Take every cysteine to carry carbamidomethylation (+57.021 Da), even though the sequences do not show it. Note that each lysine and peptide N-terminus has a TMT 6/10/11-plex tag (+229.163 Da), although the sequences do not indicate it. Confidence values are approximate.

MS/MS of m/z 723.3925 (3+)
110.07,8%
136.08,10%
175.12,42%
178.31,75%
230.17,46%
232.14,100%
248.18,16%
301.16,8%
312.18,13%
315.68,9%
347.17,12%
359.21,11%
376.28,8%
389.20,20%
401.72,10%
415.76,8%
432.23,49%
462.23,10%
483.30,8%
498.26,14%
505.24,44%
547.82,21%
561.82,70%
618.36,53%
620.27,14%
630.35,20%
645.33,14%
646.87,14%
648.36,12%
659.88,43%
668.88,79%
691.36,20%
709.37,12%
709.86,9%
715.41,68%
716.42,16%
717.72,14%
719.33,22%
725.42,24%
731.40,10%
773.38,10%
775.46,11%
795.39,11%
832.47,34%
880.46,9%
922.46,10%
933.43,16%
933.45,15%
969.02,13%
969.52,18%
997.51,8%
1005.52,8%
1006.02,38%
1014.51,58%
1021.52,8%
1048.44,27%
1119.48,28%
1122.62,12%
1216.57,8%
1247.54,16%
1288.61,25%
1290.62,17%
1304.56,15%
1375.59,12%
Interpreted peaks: y1 +R 175.12, y2 +G 232.14, y3 +N(+0.98) 347.17, y5 +AS 505.24, y6 +D 620.27, y7 +V 719.33, b1 +E 359.21, b4++ +KGG 415.76, b6 +YE 1122.62, b6++ 561.82, b7++ +I 618.36, b8++ +T 668.88, b9++ +I 725.42, b11++ +VD 832.47, b14++ +ASN(+0.98) 969.02, b8-H2O++ 659.88, b9-H2O++ 716.42, parent-NH3+++ 717.72, imm(Y) 136.08, cleaved tag 230.17, b14++ 13C 969.52
Best hit: EKGGYEITIVDASN(+0.98)GR, secure
Modifications: deamidation on N14
Formula: C88[13C]8H156N22[15N]2O32
Calculated mass: 2167.1527 Da
Matched intensity: 46%
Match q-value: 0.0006
Neutral mass: 2167.156 Da
Order not shown by the fragments: K2-G4, Y5-E6, A12-S13

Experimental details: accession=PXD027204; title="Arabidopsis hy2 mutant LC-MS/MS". Organism(s): Arabidopsis thaliana. Experimental condition: strain: Col-4; material: seedlings; genotype: wild type; medium: half-strength Murashige and Skoog, 1% sucrose, agar; fraction: 5. The enzyme used for digestion was trypsin. How were the spectra acquired? On Orbitrap Fusion Lumos, using HCD.